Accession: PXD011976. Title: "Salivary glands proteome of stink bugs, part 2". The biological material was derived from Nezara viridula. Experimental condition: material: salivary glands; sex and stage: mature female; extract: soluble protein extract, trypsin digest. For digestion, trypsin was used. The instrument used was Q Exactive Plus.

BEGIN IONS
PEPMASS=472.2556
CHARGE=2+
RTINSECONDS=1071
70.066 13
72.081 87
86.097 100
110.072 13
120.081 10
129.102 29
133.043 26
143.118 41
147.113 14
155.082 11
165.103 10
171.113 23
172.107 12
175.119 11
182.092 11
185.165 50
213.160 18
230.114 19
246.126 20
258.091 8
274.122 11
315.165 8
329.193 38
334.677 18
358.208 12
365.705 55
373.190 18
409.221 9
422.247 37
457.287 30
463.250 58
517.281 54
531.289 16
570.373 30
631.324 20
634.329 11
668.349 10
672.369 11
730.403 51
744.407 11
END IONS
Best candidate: QAINPC(+57.02)IK, 99%
Mods: carbamidomethylation on C6; Precursor error: +1.0 ppm; Explained intensity: 34%; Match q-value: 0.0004; From protein: Iron-binding zinc finger CDGSH type domain-containing protein (NEZAVI_LOCUS13911, A0A9P0HN64); Protein positions: 61-68; Protein's organism: Nezara viridula; Observed mass: 942.497 Da; Residues whose order the peaks leave open: Q1-A2, P5-I7
Marked peaks: 86.097 [imm(L/I)]; 463.250 [precursor-H2O(2+)]; 517.281 [y4]; 129.102 [y1-H2O]; 133.043 [imm(C(cam))]; 631.324 [y5]; 147.113 [y1]; 70.066 [imm(P)]; 172.107 [a2]; 744.407 [y6]; 182.092 [b2-H2O]; 409.221 [b4-H2O]
Likely interfering peptide: VLC(+57.02)LKPGR (2+), giving 175.119 [y1]; 213.160 [b2]; 329.193 [y3]; 373.190 [b3]; 457.287 [y4]; 570.373 [y5]; 730.403 [y6]